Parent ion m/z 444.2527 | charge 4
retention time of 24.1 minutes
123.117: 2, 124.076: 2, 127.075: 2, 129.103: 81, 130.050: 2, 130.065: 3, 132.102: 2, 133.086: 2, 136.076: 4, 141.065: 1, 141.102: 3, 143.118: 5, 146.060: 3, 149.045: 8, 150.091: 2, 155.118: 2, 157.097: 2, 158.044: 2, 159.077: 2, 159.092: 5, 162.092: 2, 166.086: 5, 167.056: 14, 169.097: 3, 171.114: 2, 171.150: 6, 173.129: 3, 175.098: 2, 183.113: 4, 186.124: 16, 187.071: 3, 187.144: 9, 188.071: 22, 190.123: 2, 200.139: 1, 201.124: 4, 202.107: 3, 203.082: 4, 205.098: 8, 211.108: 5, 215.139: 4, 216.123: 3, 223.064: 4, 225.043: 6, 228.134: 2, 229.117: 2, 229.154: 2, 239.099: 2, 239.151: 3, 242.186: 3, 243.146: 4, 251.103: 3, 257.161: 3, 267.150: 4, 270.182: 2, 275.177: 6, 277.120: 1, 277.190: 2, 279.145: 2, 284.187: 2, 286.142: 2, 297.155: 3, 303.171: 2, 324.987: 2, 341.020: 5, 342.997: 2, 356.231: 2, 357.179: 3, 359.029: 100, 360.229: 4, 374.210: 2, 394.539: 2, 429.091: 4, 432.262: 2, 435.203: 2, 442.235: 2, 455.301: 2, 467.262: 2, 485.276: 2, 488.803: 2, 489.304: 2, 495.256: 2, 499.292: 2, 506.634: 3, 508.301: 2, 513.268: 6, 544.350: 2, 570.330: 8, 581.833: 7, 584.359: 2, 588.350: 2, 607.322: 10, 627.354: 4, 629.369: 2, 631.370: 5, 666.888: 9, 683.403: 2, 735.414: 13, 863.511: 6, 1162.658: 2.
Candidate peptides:
1) EVGK[+27.9949]AVGEIKKGRVEF: about even, 45%
2) [+27.9949]-EVGKAVGEIKKGRVEF: about even, 40%
Assigned peaks for the first candidate: {"735.414": "y6", "607.322": "y5", "666.888": "y12^2", "581.833": "y10^2", "863.511": "y7", "513.268": "b5", "211.108": "b2-18", "166.086": "y1", "631.370": "y11^2", "201.124": "a2", "489.304": "y8^2 M+1", "495.256": "b5-18", "488.803": "y8^2", "229.117": "b2", "286.142": "b3", "1162.658": "y10", "485.276": "a5", "432.262": "y7^2", "442.235": "b4", "277.120": "y2-18"}

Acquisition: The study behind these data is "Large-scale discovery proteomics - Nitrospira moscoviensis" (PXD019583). The sample was prepared from Nitrospira moscoviensis. Sample conditions: strain: M-1; genome: NZ_CP011801.1; material: cells; medium: NOB mineral salts medium with nitrite; setting: membrane bioreactor, steady state; extract: membrane protein fraction (DDM solubilised). Protein digestion was performed with chymotrypsin. The spectra were recorded on Q Exactive.